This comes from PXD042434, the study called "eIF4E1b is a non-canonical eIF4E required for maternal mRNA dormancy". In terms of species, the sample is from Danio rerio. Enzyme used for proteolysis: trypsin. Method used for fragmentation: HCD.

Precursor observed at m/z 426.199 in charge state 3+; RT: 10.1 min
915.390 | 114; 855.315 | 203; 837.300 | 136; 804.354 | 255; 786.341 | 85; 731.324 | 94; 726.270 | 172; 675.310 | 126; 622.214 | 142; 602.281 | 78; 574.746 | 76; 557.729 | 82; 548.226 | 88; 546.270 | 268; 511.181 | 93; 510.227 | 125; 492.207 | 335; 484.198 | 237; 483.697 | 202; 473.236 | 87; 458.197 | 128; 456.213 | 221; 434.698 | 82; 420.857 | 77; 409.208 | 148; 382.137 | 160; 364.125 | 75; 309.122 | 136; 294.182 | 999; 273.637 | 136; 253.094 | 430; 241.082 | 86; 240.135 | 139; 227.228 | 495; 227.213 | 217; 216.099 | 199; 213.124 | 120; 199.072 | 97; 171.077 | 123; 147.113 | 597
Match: KESQEEHDFK (0.99)
Mods: none | Molecular formula: C54H81N15O21 | Explained intensity: 72% | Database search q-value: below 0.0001 | Neutral mass: 1275.575 Da | Residues whose order the peaks leave open: S3-Q4
Fragment assignments:
| m/z | ion |
|---|---|
| 147.11 | y1 |
| 216.10 | internal SQ |
| 240.14 | b2-H2O |
| 253.09 | internal HD |
| 273.64 | y4++ |
| 294.18 | y2 |
| 364.13 | internal EHD-H2O |
| 382.14 | internal EHD |
| 409.21 | y3 |
| 434.70 | b7++ |
| 456.21 | b4-NH3 |
| 458.20 | y7-NH3++ |
| 473.24 | b4 |
| 483.70 | b8-NH3++ |
| 484.20 | b8-NH3++ 13C |
| 492.21 | b8++ |
| 510.23 | y8++ |
| 511.18 | internal EEHD |
| 546.27 | y4 |
| 574.75 | y9++ |
| 602.28 | b5 |
| 675.31 | y5 |
| 731.32 | b6 |
| 786.34 | y6-H2O |
| 804.35 | y6 |
| 915.39 | y7-NH3 |